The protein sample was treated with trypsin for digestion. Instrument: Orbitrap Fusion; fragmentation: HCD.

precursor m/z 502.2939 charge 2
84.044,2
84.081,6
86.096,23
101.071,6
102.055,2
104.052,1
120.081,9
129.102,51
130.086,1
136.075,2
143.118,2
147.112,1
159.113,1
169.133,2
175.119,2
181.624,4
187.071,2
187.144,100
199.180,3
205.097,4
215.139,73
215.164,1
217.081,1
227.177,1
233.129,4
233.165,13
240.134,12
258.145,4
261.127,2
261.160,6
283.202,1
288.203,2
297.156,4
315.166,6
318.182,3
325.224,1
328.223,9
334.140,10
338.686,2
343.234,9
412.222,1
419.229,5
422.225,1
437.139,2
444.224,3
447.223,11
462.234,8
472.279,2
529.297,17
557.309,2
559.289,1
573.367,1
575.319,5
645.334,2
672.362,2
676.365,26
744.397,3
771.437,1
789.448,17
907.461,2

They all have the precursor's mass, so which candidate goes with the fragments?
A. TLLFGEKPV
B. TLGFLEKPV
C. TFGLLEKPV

Candidate A, TLLFGEKPV. How many b and y ions does each candidate match? 8 for A, 5 for B and 5 for C.

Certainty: 0.99
Interpreted peaks: Imm-E-H2O = 84.044 | Imm-K-NH3 = 84.081 | Imm-L/I = 86.096 | Imm-E = 102.055 | Imm-F = 120.081 | internal GE = 187.071 | a2 = 187.144 | internal LL-CO = 199.180 | internal FG = 205.097 | b2 = 215.139 | internal LL = 227.177 | internal LF-CO = 233.165 | internal EK-H2O = 240.134 | internal EK = 258.145 | internal LF = 261.160 | internal GEK-H2O = 297.156 | internal GEK = 315.166 | internal LFG = 318.182 | y3-H2O = 325.224 | b3 = 328.223 | internal FGE = 334.140 | y6 2+ = 338.686 | y3 = 343.234 | internal GEKP = 412.222 | internal LFGE = 447.223 | internal FGEK = 462.234 | y4 = 472.279 | y5 = 529.297 | y6 = 676.365 | b7-H2O = 771.437 | b7 = 789.448